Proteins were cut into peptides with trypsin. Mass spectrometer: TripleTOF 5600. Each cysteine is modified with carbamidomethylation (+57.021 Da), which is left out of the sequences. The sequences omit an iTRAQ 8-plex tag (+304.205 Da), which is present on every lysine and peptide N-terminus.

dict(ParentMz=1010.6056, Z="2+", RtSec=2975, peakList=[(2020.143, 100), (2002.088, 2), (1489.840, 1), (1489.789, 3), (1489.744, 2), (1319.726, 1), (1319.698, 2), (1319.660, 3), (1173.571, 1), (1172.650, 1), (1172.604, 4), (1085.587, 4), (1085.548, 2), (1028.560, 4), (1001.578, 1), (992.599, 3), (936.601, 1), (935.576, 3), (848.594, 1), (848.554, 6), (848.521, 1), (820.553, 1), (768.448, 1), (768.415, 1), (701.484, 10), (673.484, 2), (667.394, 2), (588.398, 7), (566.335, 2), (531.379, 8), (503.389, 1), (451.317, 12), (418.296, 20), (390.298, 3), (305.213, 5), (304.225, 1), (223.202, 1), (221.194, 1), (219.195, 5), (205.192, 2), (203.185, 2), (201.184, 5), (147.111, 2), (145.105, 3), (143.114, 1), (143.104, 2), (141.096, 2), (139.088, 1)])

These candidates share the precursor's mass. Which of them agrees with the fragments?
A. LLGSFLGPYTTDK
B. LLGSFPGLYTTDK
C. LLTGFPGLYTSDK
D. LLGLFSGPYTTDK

D: LLGLFSGPYTTDK.

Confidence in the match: near certain, 99%
Peaks accounted for: {"precursor": 2020.143, "b1": 418.296, "y1": 451.317, "b4": 701.484, "b2": 531.379, "b3": 588.398, "b5": 848.554, "cleaved tag": 305.213, "y8": 1172.604, "y6": 1028.560, "y7": 1085.587, "y9": 1319.660, "y11": 1489.789, "b7": 992.599, "b6": 935.576, "a1": 390.298, "y3": 667.394, "y2": 566.335, "a2": 503.389, "precursor-H2O^2": 1001.578, "y4": 768.448, "a5": 820.553}